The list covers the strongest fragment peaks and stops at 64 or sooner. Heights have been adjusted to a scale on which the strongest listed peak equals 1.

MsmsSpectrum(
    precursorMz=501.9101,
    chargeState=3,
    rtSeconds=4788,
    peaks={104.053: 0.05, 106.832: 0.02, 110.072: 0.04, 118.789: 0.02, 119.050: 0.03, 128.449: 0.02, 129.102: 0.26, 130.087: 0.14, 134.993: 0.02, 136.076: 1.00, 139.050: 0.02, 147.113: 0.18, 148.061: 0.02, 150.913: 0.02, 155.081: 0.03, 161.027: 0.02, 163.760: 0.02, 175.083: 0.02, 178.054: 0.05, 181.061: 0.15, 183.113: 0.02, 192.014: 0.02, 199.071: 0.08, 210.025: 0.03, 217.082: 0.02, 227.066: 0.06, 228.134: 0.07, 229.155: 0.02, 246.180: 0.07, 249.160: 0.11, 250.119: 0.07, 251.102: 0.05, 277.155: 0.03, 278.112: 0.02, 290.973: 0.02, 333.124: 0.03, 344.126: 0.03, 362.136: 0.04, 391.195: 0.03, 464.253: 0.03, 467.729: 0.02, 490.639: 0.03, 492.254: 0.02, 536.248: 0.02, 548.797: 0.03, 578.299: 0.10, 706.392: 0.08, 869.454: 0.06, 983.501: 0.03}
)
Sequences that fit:
1. EDYLNYKNSMVK | 99%
Modified residues: none | Chemical formula: C66H102N16O22S | Monoisotopic mass: 1502.7075 Da | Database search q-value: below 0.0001 | Measured neutral mass: 1502.708 Da
Fragment annotation:
y1+ +K 147.113
y2+ +V 246.180
y4+ +SM 464.253
y5+ +N 578.299
y6+ +K 706.392
y7+ +Y 869.454
y8+ +N 983.501
y8++ 492.254
y9++ +L 548.797
y1-H2O+ 129.102
y1-NH3+ 130.087
y2-NH3+ 229.155
b2-H2O+ 227.066
a2+ 217.082
internal LN 228.134
internal YL-CO 249.160
internal NY-CO 250.119
internal YL 277.155
internal NY 278.112
internal NSM 333.124
internal YLN 391.195
imm M 104.053
imm Y 136.076

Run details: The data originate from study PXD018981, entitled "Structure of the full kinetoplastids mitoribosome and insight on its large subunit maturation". Species in the dataset: Leishmania tarentolae and Trypanosoma cruzi cruzi. Cleavage enzyme: trypsin. Data acquired on Q Exactive.